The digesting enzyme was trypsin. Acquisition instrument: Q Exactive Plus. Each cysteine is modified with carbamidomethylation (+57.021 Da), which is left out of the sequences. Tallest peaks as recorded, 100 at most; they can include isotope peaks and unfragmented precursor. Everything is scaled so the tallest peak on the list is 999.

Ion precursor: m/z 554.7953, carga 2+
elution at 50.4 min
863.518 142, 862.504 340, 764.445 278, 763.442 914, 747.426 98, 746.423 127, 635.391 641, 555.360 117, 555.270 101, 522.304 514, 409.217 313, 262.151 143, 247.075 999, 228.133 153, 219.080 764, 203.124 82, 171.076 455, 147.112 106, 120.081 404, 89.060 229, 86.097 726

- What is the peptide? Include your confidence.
  DMVQLLFSR, very high

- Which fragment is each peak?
  262.15 [y(2)] | 409.22 [y(3)] | 522.30 [y(4)] | 635.39 [y(5)] | 763.44 [y(6)] | 862.50 [y(7)] | 247.08 [b(2)] | 746.42 [y(6)-17] | 219.08 [a(2)] | 228.13 [int(VQ)] | 86.10 [immonium L/I] | 120.08 [immonium F] | 747.43 [y(6)-17 isotope] | 764.45 [y(6) isotope]

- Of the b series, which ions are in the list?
  b2.

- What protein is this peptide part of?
  SEC7 domain-containing protein (NEZAVI_LOCUS13810, A0A9P0HP99), residues 196 to 204.

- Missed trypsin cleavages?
  None present.

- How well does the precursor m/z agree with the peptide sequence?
  A theoretical m/z of 554.7946 puts the error at +1.2 ppm.